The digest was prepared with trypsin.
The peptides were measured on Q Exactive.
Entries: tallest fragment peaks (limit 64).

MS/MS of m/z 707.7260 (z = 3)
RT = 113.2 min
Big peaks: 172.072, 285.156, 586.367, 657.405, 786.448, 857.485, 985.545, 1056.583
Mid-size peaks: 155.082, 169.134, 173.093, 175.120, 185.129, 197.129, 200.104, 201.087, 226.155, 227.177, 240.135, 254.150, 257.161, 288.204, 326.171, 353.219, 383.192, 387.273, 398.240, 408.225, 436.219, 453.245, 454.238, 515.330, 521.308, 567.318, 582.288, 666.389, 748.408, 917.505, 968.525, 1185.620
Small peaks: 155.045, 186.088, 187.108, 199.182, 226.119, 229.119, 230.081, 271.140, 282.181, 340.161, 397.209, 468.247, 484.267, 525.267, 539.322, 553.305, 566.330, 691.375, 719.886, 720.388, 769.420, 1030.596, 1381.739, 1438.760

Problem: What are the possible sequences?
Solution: GNLLSVVGPVEAQAEAAQVLR
Assignment confidence: 99%

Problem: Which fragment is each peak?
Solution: 857.485 is y(8), 285.156 is b(3), 786.448 is y(7), 172.072 is b(2), 657.405 is y(6), 586.367 is y(5), 1056.583 is y(10), 985.545 is y(9), 175.120 is y(1), 257.161 is a(3), 155.082 is GP internal, 515.330 is y(4), 1185.620 is y(11), 169.134 is PV-CO internal, 254.150 is VGP internal, 200.104 is AQ internal, 288.204 is y(2), 387.273 is y(3), 353.219 is VVGP internal, 398.240 is b(4), 383.192 is GPVE internal, 326.171 is PVE internal, 173.093 is EA-CO internal, 567.318 is b(6)-NH3, 197.129 is PV internal, 968.525 is y(9)-NH3, 666.389 is b(7)-NH3, 201.087 is EA internal, 227.177 is LL internal, 1438.760 is y(14), 720.388 is y(14) 2+ iso1, 484.267 is y(9)-H2O 2+, 719.886 is y(14) 2+, 271.140 is AQA internal, 525.267 is PVEAQ internal, 691.375 is y(13) 2+, 566.330 is b(6)-H2O, 769.420 is y(15) 2+, 187.108 is SV internal, 1381.739 is y(13), 229.119 is VE internal, 468.247 is b(5)-NH3, 155.045 is b(2)-NH3, 397.209 is PVEA internal, 199.182 is LL-CO internal

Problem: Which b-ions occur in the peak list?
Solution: b2, b3 and b4.

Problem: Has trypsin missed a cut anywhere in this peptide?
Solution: Zero missed sites.

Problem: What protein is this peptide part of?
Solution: PhoH-like protein (Pden_3692, A1B8B5), residues 52 to 72.